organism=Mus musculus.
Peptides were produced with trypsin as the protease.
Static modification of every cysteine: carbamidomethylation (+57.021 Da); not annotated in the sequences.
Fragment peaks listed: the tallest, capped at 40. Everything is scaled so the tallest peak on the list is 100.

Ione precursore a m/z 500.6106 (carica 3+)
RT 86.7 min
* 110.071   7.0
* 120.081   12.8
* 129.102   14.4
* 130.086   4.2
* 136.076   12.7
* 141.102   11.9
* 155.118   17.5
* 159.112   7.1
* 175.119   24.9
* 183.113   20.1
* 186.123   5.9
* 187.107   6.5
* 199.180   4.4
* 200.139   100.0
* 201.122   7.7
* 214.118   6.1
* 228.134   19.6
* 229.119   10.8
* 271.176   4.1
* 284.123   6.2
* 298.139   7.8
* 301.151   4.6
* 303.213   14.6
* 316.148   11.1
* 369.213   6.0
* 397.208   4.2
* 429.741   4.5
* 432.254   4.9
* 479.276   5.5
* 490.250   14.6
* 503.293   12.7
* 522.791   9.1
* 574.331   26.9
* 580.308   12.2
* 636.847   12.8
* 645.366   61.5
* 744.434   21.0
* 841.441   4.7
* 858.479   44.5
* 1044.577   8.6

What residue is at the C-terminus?
Arginine (R)

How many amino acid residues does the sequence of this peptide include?
A total of 14 residues.

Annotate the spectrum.
159.112 is int(SV-CO), 175.119 is y1, 186.123 is int(VN-CO), 187.107 is int(SV), 200.139 is a2, 201.122 is int(LD-CO), 214.118 is int(VN), 228.134 is b2, 229.119 is int(LD), 298.139 is int(LDS-H2O), 301.151 is int(SVN), 303.213 is y2, 316.148 is int(LDS), 429.741 is y8(2+), 432.254 is y3, 479.276 is y9(2+), 503.293 is y4, 522.791 is y10(2+), 574.331 is y5, 580.308 is y11(2+), 636.847 is y12(2+), 645.366 is y6, 744.434 is y7, 841.441 is y8-NH3, 858.479 is y8, 1044.577 is y10

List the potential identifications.
NILDSVNVAAAEKR [0.99]

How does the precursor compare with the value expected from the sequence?
The m/z should be 500.6107 in theory, so the error is -0.3 ppm.